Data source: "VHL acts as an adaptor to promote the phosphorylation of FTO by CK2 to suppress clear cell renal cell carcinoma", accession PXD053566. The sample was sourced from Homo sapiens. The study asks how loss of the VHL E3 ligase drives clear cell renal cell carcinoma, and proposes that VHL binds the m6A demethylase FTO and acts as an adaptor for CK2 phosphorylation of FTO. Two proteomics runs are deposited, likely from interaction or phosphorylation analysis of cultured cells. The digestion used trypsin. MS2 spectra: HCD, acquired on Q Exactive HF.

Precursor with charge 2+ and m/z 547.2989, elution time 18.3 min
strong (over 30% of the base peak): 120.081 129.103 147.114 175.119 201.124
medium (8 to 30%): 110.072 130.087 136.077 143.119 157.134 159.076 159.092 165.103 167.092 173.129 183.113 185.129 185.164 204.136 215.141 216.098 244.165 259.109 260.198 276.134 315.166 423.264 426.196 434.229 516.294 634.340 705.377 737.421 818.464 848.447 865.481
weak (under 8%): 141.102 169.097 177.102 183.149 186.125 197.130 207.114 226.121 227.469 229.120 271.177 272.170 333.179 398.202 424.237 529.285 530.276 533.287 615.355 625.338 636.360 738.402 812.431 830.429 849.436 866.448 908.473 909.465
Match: FQIATVTE(+57.02)K (medium)
Measured neutral mass: 1092.583 Da
Labelled peaks: 120.081 -> imm(F), 129.103 -> y1-H2O, 130.087 -> y1-NH3, 147.114 -> y1, 259.109 -> b2-NH3, 276.134 -> b2, 315.166 -> y2-H2O, 333.179 -> y2, 434.229 -> y3, 533.287 -> y4, 634.340 -> y5, 705.377 -> y6, 818.464 -> y7